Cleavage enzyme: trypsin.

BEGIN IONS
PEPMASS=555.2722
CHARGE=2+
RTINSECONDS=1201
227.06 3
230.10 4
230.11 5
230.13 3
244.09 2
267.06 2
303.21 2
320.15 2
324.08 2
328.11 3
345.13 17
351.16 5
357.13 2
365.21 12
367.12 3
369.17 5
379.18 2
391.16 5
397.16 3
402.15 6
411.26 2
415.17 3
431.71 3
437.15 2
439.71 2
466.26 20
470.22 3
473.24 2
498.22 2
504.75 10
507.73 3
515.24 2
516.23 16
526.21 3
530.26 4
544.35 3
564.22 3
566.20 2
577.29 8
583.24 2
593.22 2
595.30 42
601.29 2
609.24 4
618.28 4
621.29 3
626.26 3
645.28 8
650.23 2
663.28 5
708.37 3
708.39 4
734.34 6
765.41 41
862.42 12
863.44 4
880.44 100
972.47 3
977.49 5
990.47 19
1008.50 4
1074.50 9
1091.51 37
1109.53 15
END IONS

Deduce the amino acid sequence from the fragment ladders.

A precursor at m/z 555.2722 with charge 2+ means a neutral mass of 1108.530 Da.

We read the y series from the C-terminus, starting from water plus a proton (19.018):
y? 365.21: +346.19 = a gap (residues unknown)
y? 466.26: +101.05 = T
y? 595.30: +129.04 = E
y? 708.39: +113.09 = L/I
y? 765.41: +57.02 = G
y? 880.44: +115.03 = D
y? 1008.50: +128.06 = Q
Subtracting the last y ion from MH+: 101.04 = T

The b series goes from the N-terminus, and its starting value is a proton (1.007):
b2 230.11: +229.10 = possibly Q + T (order not shown)
b3 345.13: +115.02 = D
b4 402.15: +57.02 = G
b5 515.24: +113.09 = L/I

Result: TQDGLET[346.19 Da], incomplete where a mass is shown. Mass does not tell L from I, so L stands for either.

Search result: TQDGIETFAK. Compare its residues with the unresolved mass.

- FAK: calculated 346.200, observed 346.19
Peptide mass: 1108.540 Da (calculated).

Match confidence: 99%
Ion assignments: y8+ at 880.44; y5+ at 595.30; y7+ at 765.41; y4+ at 466.26; y9-H2O+ at 990.47; b3+ at 345.13; y8-H2O+ at 862.42; y3+ at 365.21; y9++ at 504.75; y5-H2O+ at 577.29; b4+ at 402.15; b2+ at 230.11; y6+ at 708.39; y9+ at 1008.50; b3-NH3+ at 328.11; b6-H2O+ at 626.26; y8-H2O++ at 431.71; b5+ at 515.24; b5-NH3+ at 498.22